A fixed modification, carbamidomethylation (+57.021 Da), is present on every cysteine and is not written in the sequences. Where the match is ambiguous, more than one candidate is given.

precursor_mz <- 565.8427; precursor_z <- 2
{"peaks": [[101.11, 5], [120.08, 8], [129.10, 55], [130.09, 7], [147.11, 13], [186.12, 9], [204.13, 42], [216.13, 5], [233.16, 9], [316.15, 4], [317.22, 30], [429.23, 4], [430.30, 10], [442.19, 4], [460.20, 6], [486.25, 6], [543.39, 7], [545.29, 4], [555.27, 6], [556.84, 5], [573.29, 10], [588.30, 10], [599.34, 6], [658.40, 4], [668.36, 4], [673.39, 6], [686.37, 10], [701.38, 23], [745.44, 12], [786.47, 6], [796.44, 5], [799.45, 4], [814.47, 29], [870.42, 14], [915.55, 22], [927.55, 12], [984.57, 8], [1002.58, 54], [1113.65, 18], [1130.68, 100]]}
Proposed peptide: KSGLSDIILGK
How sure: firm, 99%
PTMs: none
Elemental formula: C50H91N13O16
Share of listed intensity explained: 80%
Bond coverage: 8 of 10
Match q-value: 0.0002
Measured neutral mass: 1129.671 Da
Peaks accounted for: 101.11: a1, 129.10: y1-H2O, 130.09: y1-NH3, 147.11: y1, 186.12: y2-H2O, 204.13: y2, 216.13: b2, 316.15: internal-LSD, 317.22: y3, 429.23: internal-LSDI, 430.30: y4, 543.39: y5, 556.84: precursor-H2O 2+, 588.30: b6, 673.39: a7, 701.38: b7, 745.44: y7, 786.47: a8, 814.47: b8, 915.55: y9, 927.55: b9, 984.57: b10, 1002.58: y10, 1130.68: precursor

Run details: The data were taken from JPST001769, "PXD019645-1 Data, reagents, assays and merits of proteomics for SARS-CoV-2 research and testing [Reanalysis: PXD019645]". The peptides result from digestion with trypsin. Data acquired on Orbitrap Fusion Lumos.